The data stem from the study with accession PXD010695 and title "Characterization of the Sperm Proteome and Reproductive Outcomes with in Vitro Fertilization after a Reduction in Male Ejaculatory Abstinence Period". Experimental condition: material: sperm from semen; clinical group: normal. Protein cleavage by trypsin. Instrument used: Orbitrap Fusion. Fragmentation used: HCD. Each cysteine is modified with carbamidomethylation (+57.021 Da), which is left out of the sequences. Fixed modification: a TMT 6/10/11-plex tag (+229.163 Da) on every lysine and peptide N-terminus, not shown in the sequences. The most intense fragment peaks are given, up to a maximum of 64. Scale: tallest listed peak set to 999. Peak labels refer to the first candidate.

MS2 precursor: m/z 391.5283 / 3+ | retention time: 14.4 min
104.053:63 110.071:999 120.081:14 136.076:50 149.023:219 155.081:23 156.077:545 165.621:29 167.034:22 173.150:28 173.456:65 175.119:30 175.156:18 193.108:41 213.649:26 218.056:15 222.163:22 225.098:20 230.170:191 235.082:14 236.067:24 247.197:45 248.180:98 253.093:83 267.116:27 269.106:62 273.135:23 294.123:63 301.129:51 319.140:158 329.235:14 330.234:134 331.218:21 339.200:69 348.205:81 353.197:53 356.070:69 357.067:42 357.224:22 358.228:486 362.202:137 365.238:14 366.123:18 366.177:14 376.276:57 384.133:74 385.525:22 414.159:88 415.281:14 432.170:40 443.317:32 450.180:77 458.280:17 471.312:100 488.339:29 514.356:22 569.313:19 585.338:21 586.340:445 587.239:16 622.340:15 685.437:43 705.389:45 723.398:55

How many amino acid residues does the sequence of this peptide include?
Number of residues: 7.

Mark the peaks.
156.08 (y1) | 319.14 (y2) | 450.18 (y3) | 587.24 (y4) | 294.12 (y4^2) | 358.23 (b1) | 471.31 (b2) | 586.34 (b3) | 723.40 (b4) | 362.20 (b4^2) | 301.13 (y2-H2O) | 432.17 (y3-H2O) | 569.31 (b3-NH3) | 705.39 (b4-H2O) | 353.20 (b4-H2O^2) | 330.23 (a1) | 443.32 (a2) | 385.53 (prec-H2O^3) | 225.10 (internal-DH-CO) | 253.09 (internal-DH) | 269.11 (internal-HM) | 366.18 (internal-IDH) | 384.13 (internal-DHM) | 104.05 (Imm-M) | 110.07 (Imm-H) | 136.08 (Imm-Y) | 230.17 (cleaved tag)

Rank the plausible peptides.
QIDHMYH (very high, 99%)